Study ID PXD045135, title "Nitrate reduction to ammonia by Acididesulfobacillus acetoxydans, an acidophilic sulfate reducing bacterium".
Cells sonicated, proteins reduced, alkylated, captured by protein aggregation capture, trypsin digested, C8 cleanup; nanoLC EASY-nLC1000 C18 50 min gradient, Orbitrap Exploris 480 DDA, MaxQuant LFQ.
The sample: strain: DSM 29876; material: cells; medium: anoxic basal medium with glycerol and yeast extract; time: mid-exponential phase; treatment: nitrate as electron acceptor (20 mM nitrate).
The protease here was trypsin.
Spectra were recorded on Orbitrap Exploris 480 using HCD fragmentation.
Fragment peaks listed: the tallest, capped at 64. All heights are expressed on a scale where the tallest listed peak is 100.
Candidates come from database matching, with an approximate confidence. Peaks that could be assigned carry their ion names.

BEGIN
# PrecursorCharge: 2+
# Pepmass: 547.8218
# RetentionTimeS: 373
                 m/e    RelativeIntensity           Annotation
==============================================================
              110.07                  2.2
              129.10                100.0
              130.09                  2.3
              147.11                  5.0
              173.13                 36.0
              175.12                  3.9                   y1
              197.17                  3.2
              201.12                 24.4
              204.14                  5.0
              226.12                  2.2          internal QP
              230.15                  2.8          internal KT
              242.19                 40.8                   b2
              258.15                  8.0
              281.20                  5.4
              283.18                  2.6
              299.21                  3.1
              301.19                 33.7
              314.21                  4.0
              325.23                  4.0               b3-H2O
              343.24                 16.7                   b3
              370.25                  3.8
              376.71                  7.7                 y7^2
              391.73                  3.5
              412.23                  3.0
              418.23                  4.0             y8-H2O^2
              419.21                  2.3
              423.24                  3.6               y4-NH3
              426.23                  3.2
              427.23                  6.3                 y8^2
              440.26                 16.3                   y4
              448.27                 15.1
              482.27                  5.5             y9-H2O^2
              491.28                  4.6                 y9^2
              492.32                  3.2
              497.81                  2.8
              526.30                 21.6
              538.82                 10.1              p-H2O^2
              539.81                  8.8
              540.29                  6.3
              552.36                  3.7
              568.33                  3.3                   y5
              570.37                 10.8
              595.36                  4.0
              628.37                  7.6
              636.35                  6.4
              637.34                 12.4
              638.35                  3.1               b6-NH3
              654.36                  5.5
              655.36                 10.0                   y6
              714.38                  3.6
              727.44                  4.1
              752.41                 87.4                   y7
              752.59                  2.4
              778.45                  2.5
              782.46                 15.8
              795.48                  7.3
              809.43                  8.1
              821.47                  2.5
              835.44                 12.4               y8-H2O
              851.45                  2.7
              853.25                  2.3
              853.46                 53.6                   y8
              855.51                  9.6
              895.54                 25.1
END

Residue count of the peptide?
Number of residues: 10.

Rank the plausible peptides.
1. LKTPSQPPAR - 99%